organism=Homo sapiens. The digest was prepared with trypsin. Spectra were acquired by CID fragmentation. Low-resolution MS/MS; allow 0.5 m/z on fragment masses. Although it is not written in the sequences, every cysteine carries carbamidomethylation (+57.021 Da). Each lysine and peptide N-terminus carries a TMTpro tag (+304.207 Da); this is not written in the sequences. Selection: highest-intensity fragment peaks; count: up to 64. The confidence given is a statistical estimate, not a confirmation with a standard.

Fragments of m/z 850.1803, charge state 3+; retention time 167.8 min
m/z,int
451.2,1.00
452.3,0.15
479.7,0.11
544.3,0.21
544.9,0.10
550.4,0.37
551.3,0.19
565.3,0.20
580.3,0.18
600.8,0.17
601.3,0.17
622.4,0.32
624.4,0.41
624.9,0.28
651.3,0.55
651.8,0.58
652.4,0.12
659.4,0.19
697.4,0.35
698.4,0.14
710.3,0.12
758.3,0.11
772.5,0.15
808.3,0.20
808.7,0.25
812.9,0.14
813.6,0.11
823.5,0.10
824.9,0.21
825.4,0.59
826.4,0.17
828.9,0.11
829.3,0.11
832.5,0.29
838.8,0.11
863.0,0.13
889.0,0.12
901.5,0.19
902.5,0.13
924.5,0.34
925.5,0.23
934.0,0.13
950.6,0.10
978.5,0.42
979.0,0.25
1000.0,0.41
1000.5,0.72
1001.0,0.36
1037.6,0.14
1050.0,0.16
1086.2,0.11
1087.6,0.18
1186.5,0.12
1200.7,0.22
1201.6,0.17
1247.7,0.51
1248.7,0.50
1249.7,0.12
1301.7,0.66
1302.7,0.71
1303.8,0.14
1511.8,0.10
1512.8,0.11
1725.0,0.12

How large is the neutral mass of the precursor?
A neutral mass of 2547.519 Da follows from (m/z − 1.00728) × 3.

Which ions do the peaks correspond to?
y1 +K 451.2 | y2 +V 550.4 | y3 +M(+15.99) 697.4 | y4 +Q 825.4 | y5 +V 924.5 | y6 +L 1037.6 | y8 +PI 1247.7 | y8++ 624.4 | y12++ 824.9 | y13++ +E 889.0 | b4 659.4 | b5 +L 772.5 | b6 +E 901.5 | b8 +GE 1087.6 | b9 +L 1200.7 | b9++ 600.8 | b10 +T 1301.7 | b10++ 651.8 | b12 +PI 1511.8 | b13++ +L 812.9 | b14++ +V 863.0 | b16++ +QM(+15.99) 1000.5 | b17++ +V 1050.0 | y1 isotope 452.3 | y3 isotope 698.4 | y4 isotope 826.4 | b6 isotope 902.5 | y5 isotope 925.5 | b9 isotope 1201.6 | y8 isotope 1248.7 | b12 isotope 1512.8

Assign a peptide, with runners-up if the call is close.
{"GLLALEGELTPILVQM(+15.99)VK": "very high, 99%"}

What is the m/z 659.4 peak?
The peak at m/z 659.4 is assigned to b4, which represents the first 4 residues (GLLA), charge 1+.

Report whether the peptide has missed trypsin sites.
None present.

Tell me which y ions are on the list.
y1, y2, y3, y4, y5, y6, y8, y12 and y13.

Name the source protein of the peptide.
Inositol hexakisphosphate and diphosphoinositol-pentakisphosphate kinase 1 (PPIP5K1, Q6PFW1), residues 592 to 609 (not unique: other genes encoding it, 1).